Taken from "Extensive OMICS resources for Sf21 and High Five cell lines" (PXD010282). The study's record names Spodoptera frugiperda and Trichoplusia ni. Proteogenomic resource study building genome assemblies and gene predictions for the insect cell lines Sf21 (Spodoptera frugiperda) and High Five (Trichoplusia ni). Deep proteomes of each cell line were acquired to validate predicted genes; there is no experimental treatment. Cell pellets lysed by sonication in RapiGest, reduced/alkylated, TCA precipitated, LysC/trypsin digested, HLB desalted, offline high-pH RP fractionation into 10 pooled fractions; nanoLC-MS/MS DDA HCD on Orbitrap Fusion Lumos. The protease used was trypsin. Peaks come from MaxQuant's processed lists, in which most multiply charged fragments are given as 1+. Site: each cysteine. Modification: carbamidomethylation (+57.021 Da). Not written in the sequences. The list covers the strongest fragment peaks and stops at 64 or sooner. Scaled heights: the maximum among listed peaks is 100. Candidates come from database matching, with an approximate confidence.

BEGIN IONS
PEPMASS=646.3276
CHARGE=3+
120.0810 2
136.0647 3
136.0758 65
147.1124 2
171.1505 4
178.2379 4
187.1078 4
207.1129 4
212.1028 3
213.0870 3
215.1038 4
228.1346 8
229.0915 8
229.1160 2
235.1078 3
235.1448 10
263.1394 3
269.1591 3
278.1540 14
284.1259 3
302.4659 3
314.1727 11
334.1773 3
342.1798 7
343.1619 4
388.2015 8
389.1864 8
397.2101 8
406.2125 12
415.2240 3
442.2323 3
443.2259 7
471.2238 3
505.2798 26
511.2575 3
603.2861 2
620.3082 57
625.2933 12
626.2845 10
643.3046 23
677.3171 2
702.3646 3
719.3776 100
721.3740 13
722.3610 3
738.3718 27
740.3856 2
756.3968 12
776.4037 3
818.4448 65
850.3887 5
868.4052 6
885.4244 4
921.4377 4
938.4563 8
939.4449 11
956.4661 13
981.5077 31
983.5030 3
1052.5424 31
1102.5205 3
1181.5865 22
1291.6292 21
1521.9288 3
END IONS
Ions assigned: 147.1124 (y1 +K), 278.1540 (y2 +M), 406.2125 (y3 +Q), 505.2798 (y4 +V), 620.3082 (y5 +D), 719.3776 (y6 +V), 818.4448 (y7 +V), 981.5077 (y8 +Y), 1052.5424 (y9 +A), 1181.5865 (y10 +E), 415.2240 (b4), 643.3046 (b6 +NN), 756.3968 (b7 +L), 885.4244 (b8 +E), 956.4661 (b9 +A), 388.2015 (y3-H2O), 389.1864 (y3-NH3), 603.2861 (y5-NH3), 213.0870 (b2-H2O), 284.1259 (b3-H2O), 397.2101 (b4-H2O), 511.2575 (b5-H2O), 625.2933 (b6-H2O), 626.2845 (b6-NH3), 738.3718 (b7-H2O), 868.4052 (b8-NH3), 938.4563 (b9-H2O), 939.4449 (b9-NH3), 1102.5205 (b10-NH3), 187.1078 (internal VD-CO), 207.1129 (internal AY-CO), 215.1038 (internal VD), 228.1346 (internal LN), 229.0915 (internal NN), 235.1078 (internal AY), 235.1448 (internal YV-CO), 263.1394 (internal YV), 314.1727 (internal LEA), 334.1773 (internal AYV), 342.1798 (internal LNN), 343.1619 (internal DVQ), 442.2323 (internal VDVQ), 136.0758 (imm. Y)
Matches:
#1 ETALNNLEAYVVDVQMK - 99%
PTMs: none
Elemental formula: C84H137N21O29S
Error: -0.1 ppm
Share of listed intensity explained: 87%
Backbone bonds with an ion: 12 of 16
Stretches of unproven order: E1-L4